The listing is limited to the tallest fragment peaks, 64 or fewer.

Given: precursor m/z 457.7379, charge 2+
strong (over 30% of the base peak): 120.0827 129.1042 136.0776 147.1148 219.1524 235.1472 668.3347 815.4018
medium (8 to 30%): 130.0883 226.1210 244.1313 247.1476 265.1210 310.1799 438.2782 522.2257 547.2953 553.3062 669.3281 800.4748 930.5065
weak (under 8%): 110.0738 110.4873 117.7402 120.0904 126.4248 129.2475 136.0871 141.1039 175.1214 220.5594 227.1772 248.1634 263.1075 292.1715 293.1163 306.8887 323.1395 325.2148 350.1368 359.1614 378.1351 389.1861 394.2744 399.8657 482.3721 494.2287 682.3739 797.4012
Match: VFDDKYK
Confidence in the match: 0.99
Formula: C43H63N9O13 | Calculated monoisotopic mass: 913.4545 Da | Species: Homo sapiens | Order taken from the database: none
Interpreted peaks:
| m/z | ion |
|---|---|
| 136.0776 | imm(Y) |
| 815.4018 | y6 |
| 129.1042 | y1-H2O |
| 219.1524 | a2 |
| 120.0827 | imm(F) |
| 668.3347 | y5 |
| 147.1148 | y1 |
| 310.1799 | y2 |
| 553.3062 | y4 |
| 438.2782 | y3 |
| 130.0883 | y1-NH3 |
| 522.2257 | int. DDKY |
| 244.1313 | int. DK |
| 247.1476 | b2 |
| 378.1351 | int. FDD |
| 797.4012 | y6-H2O |
| 263.1075 | int. FD |
| 359.1614 | int. DDK |
| 292.1715 | y2-H2O |

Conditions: Organism of origin: Homo sapiens. Fragmentation used: HCD.